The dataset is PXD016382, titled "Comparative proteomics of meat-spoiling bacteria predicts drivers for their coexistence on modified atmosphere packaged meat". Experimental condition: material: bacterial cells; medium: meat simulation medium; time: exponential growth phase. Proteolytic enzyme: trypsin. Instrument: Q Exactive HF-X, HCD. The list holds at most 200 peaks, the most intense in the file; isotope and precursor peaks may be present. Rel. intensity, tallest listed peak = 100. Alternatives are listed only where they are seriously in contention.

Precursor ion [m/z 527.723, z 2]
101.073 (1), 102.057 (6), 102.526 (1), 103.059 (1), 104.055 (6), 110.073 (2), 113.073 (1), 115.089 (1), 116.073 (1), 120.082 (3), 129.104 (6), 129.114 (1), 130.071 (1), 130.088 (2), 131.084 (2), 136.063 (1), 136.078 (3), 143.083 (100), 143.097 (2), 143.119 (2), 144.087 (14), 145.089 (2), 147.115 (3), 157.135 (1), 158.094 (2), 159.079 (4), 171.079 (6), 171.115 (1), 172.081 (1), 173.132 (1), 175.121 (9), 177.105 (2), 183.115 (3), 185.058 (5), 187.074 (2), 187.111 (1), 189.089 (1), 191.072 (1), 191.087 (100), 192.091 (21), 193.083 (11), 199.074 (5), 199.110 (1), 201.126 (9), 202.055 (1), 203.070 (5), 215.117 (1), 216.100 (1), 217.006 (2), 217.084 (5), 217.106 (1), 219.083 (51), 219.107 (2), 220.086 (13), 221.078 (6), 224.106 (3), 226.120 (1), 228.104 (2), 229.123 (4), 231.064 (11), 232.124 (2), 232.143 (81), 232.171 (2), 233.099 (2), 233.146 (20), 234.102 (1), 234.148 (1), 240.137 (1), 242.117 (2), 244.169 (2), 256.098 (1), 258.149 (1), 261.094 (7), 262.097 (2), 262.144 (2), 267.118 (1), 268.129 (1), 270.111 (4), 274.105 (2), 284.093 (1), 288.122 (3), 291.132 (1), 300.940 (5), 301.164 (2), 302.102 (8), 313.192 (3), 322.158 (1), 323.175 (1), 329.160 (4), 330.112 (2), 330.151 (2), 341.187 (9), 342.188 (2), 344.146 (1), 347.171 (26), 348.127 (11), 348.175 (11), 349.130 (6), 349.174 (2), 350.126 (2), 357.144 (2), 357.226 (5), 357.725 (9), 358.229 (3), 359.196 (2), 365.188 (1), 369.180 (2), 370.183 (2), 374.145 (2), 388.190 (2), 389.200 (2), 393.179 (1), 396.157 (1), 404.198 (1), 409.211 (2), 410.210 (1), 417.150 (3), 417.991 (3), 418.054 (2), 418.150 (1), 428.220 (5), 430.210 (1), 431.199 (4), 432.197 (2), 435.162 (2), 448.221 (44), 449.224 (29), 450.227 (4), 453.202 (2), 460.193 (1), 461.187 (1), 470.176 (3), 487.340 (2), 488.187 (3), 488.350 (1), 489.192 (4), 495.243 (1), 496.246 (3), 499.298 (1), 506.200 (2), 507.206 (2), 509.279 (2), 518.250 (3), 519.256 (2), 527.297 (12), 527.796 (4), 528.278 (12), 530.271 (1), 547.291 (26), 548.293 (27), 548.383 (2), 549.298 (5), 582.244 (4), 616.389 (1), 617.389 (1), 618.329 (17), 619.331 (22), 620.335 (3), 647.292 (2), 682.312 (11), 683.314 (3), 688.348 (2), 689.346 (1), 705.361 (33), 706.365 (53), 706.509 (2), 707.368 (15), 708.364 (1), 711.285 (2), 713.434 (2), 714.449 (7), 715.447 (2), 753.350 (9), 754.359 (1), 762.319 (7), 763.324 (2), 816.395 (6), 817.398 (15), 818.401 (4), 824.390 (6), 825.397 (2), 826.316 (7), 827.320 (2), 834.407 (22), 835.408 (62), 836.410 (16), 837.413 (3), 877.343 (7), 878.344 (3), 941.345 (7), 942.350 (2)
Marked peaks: 102.057 is E immonium; 103.059 is E immonium iso1; 120.082 is F immonium; 129.104 is y1-18; 130.088 is y1-17; 147.115 is y1; 203.070 is a2; 231.064 is b2; 262.144 is y2; 274.105 is a3; 284.093 is b3-18; 302.102 is b3; 409.211 is y3; 496.246 is y4; 682.312 is y6; 683.314 is y6 iso1; 753.350 is y7; 754.359 is y7 iso1; 824.390 is y8; 825.397 is y8 iso1
Possible peptides:
1. DDAAGESFDK (about even)
2. DDAAGEAYDK (less likely)
The fragments do not clearly separate these candidates.
Measured neutral mass: 1053.431 Da